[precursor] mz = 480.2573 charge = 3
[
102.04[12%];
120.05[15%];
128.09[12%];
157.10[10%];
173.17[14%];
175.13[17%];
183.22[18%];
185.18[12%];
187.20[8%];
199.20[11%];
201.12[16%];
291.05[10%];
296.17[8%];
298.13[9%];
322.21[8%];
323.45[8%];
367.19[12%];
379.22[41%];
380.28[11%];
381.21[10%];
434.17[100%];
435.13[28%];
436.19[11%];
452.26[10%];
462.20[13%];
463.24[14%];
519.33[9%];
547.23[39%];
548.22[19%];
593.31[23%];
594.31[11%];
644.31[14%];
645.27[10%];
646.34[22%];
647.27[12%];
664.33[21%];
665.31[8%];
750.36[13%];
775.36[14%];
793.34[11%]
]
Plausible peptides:
#1 (ac)-IYDLVEAITGFR (fairly confident)
Mods: acetylation on the N-terminus
Formula: C67H103N15O20
Theoretical neutral mass: 1437.7504 Da
Intensity explained: 69%
Cleavages seen: 8 of 11
Measured neutral mass: 1437.750 Da
Fragment matches: {"120.05": "immonium F", "128.09": "a_1+", "157.10": "y_1-H2O+", "175.13": "y_1+", "291.05": "a_2+", "322.21": "y_2+", "379.22": "y_3+", "380.28": "y_3+ 13C", "434.17": "b_3+", "435.13": "b_3+ 13C", "462.20": "y_4-H2O+", "463.24": "y_4-NH3+", "547.23": "b_4+", "548.22": "b_4+ 13C", "593.31": "y_5+", "594.31": "y_5+ 13C", "646.34": "b_5+", "647.27": "b_5+ 13C", "664.33": "y_6+", "665.31": "y_6+ 13C", "775.36": "b_6+", "793.34": "y_7+"}

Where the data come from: This sample is of Salmonella phage SPN3US origin. Sample conditions: material: cells; medium: M9CA medium with glucose. The peptides result from digestion with trypsin. Acquisition instrument: Orbitrap Fusion Lumos. Fragment m/z values are accurate only to about 0.5.